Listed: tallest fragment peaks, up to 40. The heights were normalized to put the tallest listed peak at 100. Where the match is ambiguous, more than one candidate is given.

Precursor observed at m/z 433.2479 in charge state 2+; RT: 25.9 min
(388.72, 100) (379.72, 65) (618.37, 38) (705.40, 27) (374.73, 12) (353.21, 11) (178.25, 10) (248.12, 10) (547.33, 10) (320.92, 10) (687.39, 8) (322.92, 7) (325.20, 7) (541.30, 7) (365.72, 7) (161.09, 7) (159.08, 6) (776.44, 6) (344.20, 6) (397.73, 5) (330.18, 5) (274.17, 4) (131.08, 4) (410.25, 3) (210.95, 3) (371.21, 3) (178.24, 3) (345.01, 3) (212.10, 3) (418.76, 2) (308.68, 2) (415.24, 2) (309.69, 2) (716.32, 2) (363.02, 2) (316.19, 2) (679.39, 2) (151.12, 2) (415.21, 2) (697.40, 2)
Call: APRPPVSAA (confidence 99%)
Modifications: none; Chemical formula: C38H64N12O11; Matched intensity: 78%; Cleavages seen: 6 of 8; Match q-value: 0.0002; Protein: WAS/WASL-interacting protein family member 2 (WIPF2, Q8TF74); Location: 122-130; Species: Homo sapiens
Interpreted peaks:
388.72 b8++
379.72 b8-H2O++
618.37 b6
705.40 b7
353.21 b7++
248.12 y3
547.33 int PRPPV
687.39 b7-H2O
325.20 b3
541.30 y6
161.09 y2
159.08 int SA
776.44 b8
344.20 b7-H2O++
397.73 y8++
131.08 int SA-CO
309.69 b6++
679.39 y7-H2O
697.40 y7

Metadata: The sample was obtained from Homo sapiens. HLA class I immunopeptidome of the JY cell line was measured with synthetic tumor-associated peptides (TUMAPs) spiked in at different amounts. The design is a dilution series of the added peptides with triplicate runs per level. Conditions of this sample: strain: JY cell line. Digestion enzyme: none used. Tandem mass spectra were obtained by CID.